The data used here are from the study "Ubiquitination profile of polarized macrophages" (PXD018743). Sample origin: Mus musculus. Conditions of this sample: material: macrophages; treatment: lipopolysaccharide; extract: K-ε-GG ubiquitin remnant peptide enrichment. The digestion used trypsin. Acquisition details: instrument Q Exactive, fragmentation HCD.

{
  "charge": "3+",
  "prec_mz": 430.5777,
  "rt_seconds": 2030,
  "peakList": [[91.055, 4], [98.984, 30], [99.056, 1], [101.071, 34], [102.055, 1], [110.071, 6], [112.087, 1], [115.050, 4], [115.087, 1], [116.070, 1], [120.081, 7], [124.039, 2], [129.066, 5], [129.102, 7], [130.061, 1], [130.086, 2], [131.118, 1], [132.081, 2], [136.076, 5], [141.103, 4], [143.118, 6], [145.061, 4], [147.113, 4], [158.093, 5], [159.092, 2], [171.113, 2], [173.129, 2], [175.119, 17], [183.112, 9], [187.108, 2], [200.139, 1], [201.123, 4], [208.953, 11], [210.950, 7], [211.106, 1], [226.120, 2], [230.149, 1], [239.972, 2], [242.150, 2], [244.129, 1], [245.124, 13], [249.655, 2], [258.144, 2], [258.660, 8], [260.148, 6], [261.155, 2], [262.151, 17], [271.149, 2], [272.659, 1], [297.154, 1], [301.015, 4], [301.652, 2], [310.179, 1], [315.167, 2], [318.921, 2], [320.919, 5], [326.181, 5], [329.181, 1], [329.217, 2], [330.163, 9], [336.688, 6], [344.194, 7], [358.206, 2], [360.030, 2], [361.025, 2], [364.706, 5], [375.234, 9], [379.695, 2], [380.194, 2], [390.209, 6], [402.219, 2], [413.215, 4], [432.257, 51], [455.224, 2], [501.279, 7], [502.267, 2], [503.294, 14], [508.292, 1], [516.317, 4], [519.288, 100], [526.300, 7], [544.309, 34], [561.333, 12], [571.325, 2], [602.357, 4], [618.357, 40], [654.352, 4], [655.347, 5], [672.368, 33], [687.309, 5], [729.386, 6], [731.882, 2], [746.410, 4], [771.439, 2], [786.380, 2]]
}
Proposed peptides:
- K[+114.0429]TSIQVSGISR	99%
Theoretical neutral mass: 1288.7099 Da
Precursor mass error: +1.1 ppm
Backbone bonds with an ion: 8 of 10
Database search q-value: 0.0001
Source protein: Protein mono-ADP-ribosyltransferase PARP14 (Parp14, Q2EMV9)
Assignments: 175.119 = y1 | 262.151 = y2 | 375.234 = y3 | 432.257 = y4 | 519.288 = y5 | 260.148 = y5(2+) | 618.357 = y6 | 746.410 = y7 | 344.194 = b2 | 544.309 = b4 | 272.659 = b4(2+) | 672.368 = b5 | 336.688 = b5(2+) | 771.439 = b6 | 158.093 = y1-17 | 245.124 = y2-17 | 358.206 = y3-17 | 501.279 = y5-18 | 502.267 = y5-17 | 729.386 = y7-17 | 364.706 = y7-18(2+) | 326.181 = b2-18 | 413.215 = b3-18 | 526.300 = b4-18 | 654.352 = b5-18 | 655.347 = b5-17 | 516.317 = a4 | 143.118 = int. GI-28 | 145.061 = int. SG | 171.113 = int. GI | 173.129 = int. SI-28 | 183.112 = int. SI-18 | 187.108 = int. VS | 201.123 = int. SI | 226.120 = int. VSG-18 | 242.150 = int. IQ | 244.129 = int. VSG | 258.144 = int. SGI | 297.154 = int. QVS-18 | 315.167 = int. QVS | 329.181 = int. SIQ | 101.071 = Imm-Q | 112.087 = Imm-R-17